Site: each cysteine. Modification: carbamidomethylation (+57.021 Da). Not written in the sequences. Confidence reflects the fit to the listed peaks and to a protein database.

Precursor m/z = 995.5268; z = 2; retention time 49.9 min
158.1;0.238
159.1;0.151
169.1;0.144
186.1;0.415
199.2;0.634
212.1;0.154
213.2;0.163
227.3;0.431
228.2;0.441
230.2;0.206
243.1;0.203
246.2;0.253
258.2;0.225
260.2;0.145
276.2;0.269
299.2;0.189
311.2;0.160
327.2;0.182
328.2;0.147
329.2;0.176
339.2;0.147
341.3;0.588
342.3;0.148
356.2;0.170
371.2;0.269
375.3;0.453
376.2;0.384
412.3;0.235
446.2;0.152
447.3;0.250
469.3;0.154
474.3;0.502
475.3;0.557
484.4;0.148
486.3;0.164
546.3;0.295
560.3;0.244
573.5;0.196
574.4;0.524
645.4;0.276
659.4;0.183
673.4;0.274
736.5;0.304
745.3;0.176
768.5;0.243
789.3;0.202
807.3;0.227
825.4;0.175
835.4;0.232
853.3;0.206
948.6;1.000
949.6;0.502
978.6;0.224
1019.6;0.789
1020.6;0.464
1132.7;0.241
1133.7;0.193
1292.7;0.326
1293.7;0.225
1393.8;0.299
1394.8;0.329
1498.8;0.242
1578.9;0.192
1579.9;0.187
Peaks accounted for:
- y2 +EK, 276.2
- y3 +V, 375.3
- y4 +V, 474.3
- y5 +V, 573.5
- y6 +Y, 736.5
- y8 +PD, 948.6
- y9 +A, 1019.6
- y10 +I, 1132.7
- y11 +C, 1292.7
- y12 +T, 1393.8
- y14 +GQ, 1578.9
- y15++ +A, 825.4
- b2 +II, 227.3
- b3 +N, 341.3
- b4 +A, 412.3
- b5 +G, 469.3
- y2-H2O, 258.2
- b14-H2O, 1498.8
- a2, 199.2
- y8 13C, 949.6
- y9 13C, 1020.6
- y10 13C, 1133.7
- y11 13C, 1293.7
- y14 13C, 1579.9
Peptide call: IINAGQTCIAPDYVVVEK - very strong, 99%
Modified residues: only the fixed ones
Calculated monoisotopic mass: 1989.0241 Da
Mass error: +7.5 ppm
Matched intensity: 48%
Bond coverage: 14 of 17
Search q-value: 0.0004
Neutral mass: 1989.039 Da

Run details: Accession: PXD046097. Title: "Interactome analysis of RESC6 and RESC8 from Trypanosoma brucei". This sample is of Trypanosoma brucei origin. Sample details: strain: procyclic form 29-13; material: mitochondrial extract; extract: streptavidin pulldown of biotinylated proteins; genotype: parental (no TurboID). Protein cleavage by trypsin. Fragmentation by HCD; spectra measured on Orbitrap Fusion Lumos. Fragment masses are of low resolution, good to about 0.5 m/z.